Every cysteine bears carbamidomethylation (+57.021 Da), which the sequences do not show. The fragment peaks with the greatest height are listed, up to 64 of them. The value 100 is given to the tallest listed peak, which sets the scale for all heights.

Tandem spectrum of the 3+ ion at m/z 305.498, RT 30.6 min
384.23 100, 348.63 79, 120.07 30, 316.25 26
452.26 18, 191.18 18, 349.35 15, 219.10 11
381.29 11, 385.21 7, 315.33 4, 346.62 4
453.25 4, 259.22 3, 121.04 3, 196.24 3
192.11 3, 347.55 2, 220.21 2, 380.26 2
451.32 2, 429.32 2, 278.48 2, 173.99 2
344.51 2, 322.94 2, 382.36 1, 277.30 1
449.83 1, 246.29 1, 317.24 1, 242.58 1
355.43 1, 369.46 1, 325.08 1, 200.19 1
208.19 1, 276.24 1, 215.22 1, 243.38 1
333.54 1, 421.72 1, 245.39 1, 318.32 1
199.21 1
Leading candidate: FAVR[+10.0083]DMR[+10.0083] (confidence 0.95)
Molecular formula: C26[13C]12H63N5[15N]8O10S
Theoretical neutral mass: 913.4707 Da
Intensity explained: 70%
Observed mass: 913.472 Da
Order not fixed by the main ion series: V3-D5, M6-R7
Interpreted peaks:
y2	316.25
y5^2+	348.63
y6^2+	384.23
b2	219.10
a2	191.18
immonium F	120.07

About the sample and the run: Organism of origin: Homo sapiens. The study identifies interaction partners of the retromer-associated sorting nexin SNX3 in human cells to understand how SNX3-retromer sorts the Wnt chaperone Wntless. GFP, GFP-SNX3 and GFP-SNX12 expressing RPE-1 cells were SILAC-labelled, immunoisolated with GFP traps, pooled and analysed together in one multiplexed LC-MS/MS dataset. Sample conditions: strain: RPE-1; material: cell lysate; extract: GFP nanotrap immunoprecipitation; silac channels: GFP (light), GFP-SNX3 (medium), GFP-SNX12 (heavy). Proteolysis was carried out with trypsin. The fragmentation method was CID, and the measurements were made on LTQ Orbitrap Velos. Fragment masses are of low resolution, good to about 0.5 m/z.